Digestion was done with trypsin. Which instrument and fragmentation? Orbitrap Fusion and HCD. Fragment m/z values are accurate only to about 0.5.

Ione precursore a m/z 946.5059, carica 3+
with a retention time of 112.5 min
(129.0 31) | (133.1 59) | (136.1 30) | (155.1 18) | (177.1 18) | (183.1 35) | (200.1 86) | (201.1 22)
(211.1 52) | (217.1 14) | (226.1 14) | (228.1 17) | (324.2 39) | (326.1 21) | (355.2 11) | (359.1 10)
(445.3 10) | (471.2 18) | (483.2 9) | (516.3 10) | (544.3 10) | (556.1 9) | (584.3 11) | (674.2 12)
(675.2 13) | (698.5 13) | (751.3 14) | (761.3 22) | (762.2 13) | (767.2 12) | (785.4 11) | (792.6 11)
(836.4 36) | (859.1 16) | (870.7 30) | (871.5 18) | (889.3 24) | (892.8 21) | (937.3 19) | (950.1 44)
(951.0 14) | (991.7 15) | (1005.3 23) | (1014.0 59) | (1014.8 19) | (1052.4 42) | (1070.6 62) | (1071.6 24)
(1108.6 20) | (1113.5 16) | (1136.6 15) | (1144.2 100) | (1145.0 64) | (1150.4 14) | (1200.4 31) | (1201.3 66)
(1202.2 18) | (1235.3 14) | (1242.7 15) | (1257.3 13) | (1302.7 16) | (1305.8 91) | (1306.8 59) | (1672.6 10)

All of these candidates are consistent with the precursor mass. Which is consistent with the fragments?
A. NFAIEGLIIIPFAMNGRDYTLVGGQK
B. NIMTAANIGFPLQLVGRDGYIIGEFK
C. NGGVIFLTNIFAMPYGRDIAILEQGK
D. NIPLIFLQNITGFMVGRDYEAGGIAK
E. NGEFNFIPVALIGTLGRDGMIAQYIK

(D)
Series b and y, matched ions: 1 for A, 4 for B, 1 for C, 16 for D and 5 for E.

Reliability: near certain
Matched peaks: 129.0: y(1)-H2O, 136.1: immonium Y, 200.1: a(2) or y(2)-H2O, 211.1: b(2)-NH3, 228.1: b(2), 445.3: y(5), 516.3: y(6), 698.5: b(6), 836.4: y(16)++, 892.8: y(17)++, 950.1: y(18)++, 1014.0: y(19)++, 1070.6: y(20)++, 1136.6: y(11), 1144.2: y(21)++, 1200.4: y(22)++, 1257.3: y(23)++, 1305.8: y(24)++